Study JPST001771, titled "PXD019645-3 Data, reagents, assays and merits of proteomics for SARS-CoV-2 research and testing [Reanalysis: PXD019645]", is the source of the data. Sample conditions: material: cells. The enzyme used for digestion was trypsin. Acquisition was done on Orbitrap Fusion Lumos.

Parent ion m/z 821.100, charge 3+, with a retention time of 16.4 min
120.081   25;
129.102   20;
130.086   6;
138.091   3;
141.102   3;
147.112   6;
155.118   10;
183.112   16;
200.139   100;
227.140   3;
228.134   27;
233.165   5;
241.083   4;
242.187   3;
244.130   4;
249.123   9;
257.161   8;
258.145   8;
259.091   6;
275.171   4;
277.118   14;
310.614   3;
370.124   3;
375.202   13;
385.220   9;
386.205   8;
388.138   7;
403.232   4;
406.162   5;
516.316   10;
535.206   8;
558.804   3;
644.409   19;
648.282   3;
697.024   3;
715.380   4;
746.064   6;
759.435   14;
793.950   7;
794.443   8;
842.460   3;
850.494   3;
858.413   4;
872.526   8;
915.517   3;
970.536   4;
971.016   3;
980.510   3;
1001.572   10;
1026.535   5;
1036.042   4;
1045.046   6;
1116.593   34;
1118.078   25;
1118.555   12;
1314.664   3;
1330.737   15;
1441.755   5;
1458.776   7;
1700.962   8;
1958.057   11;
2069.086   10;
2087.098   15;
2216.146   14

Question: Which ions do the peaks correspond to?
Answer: 200.139 a2, 1116.593 y9, 228.134 b2, 120.081 F immonium, 129.102 y1-H2O, 644.409 y5, 1330.737 y11, 2087.098 y17, 277.118 internal-FE, 759.435 y6, 2216.146 y18-H2O, 375.202 b3, 1958.057 y16, 1001.572 y8, 516.316 y4, 2069.086 y17-H2O, 385.220 y3-H2O, 249.123 internal-FE-CO, 872.526 y7, 257.161 y2-H2O, 535.206 internal-FEEE, 386.205 y3-NH3, 258.145 y2-NH3, 793.950 y13++, 1458.776 y12, 388.138 internal-EEE, 147.112 y1, 130.086 y1-NH3, 1441.755 y12-NH3, 406.162 internal-FEE, 244.130 internal-DK, 403.232 y3, 970.536 y16-H2O++, 275.171 y2, 971.016 y16-NH3++, 850.494 y14++, 370.124 internal-EEE-H2O, 558.804 y9++, 242.187 internal-LK, 138.091 y2++

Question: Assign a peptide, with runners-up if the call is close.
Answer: NLFEEELKQTLDELDKLQQK
Reliability: 99%
Not ruled out: nothing close

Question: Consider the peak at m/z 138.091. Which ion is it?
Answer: Ion y2++ is the peak at m/z 138.091: the last 2 residues (QK), charge 2+.

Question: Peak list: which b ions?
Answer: b2 and b3.